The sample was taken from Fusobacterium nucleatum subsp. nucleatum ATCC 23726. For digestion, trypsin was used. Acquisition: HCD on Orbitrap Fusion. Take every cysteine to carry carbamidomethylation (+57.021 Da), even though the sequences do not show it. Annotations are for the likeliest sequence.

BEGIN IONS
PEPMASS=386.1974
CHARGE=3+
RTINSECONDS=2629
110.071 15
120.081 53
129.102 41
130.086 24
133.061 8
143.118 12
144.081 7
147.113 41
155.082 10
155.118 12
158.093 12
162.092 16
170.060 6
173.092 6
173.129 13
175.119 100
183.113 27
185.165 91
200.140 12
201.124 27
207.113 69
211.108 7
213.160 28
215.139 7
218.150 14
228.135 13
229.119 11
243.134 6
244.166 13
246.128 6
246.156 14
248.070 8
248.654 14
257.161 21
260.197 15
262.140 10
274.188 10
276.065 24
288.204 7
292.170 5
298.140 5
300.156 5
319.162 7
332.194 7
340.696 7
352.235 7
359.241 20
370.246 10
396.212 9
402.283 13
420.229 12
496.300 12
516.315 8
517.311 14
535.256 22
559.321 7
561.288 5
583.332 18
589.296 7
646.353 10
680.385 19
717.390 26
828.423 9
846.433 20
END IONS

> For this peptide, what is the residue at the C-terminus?
R, arginine.

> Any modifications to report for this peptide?
Yes. Reportable: oxidation on M1.

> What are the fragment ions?
y(1) 175.119
y(3) 359.241
y(6) 680.385
y(5) 583.332
H immonium 110.071
y(2) 246.156
y(4)^2 248.654
y(4) 496.300
y(1)-17 158.093
y(7)-18^2 396.212
y(6)^2 340.696
y(5)^2 292.170

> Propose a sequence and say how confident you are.
#1 M[+15.9949]SLEPSHLAR, probability 99%
Further peaks fit a co-eluting peptide: VLVEAEDRVK (3+, m/z 386.56): y(1) 147.113, b(2) 213.160, y(3) 402.283, y(4) 517.311, y(5) 646.353, y(6) 717.390, y(7) 846.433